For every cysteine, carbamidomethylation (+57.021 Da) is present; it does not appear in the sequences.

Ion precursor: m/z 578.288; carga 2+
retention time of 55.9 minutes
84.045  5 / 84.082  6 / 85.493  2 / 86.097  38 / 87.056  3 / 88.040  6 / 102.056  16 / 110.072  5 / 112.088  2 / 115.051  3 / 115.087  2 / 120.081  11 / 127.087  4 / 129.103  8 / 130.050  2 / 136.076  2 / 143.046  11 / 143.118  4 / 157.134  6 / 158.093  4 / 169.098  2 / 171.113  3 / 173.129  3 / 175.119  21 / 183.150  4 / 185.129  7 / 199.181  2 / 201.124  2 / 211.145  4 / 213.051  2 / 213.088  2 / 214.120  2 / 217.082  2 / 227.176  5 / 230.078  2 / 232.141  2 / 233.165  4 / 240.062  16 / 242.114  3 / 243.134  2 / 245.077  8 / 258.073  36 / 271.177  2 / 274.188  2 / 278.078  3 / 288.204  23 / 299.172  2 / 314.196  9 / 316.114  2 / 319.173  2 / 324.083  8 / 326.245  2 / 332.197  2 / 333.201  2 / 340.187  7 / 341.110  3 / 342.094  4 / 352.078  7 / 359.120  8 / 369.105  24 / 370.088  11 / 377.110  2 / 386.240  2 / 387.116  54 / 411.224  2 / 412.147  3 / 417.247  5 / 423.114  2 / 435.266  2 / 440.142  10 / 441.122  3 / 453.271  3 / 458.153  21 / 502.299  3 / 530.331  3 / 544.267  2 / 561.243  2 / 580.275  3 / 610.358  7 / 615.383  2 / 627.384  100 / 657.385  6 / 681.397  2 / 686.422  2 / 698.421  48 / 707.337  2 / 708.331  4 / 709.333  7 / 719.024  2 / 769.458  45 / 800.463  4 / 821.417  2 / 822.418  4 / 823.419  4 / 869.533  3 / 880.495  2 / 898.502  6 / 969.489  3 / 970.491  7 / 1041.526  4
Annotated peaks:
immonium E-H2O 84.045
immonium L/I 86.097
immonium N 87.056
immonium D 88.040
immonium E 102.056
immonium R-NH3 112.088
a1 115.051
b1 143.046
y1-NH3 158.093
int. AP 169.098
y1 175.119
int. PL-CO 183.150
int. PL 211.145
int. DE-CO 217.082
a2 230.078
b2-H2O 240.062
int. LE 243.134
int. DE 245.077
b2 258.073
y2-NH3 271.177
y2 288.204
y5++ 314.196
int. DEA 316.114
int. PLE 340.187
a3 359.120
b3-H2O 369.105
b3-NH3 370.088
b3 387.116
int. APLE 411.224
y3 417.247
b4-H2O 440.142
b4-NH3 441.122
int. PLEL 453.271
b4 458.153
y4 530.331
y5-NH3 610.358
y5 627.384
y6-NH3 681.397
y6 698.421
y7 769.458
y8-H2O 880.495
y8 898.502
Likeliest peptide: [Formyl]-NDEAAPLELR 35%
Precursor neutral mass: 1154.561 Da

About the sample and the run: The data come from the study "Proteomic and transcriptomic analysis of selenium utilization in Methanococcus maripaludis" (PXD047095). Biological source: Methanococcus maripaludis. Experimental condition: strain: JJ (DSM 2067); genome: CP026606; material: cells; medium: McSe medium. The proteins had been digested by trypsin. Spectra were recorded on Q Exactive using HCD fragmentation.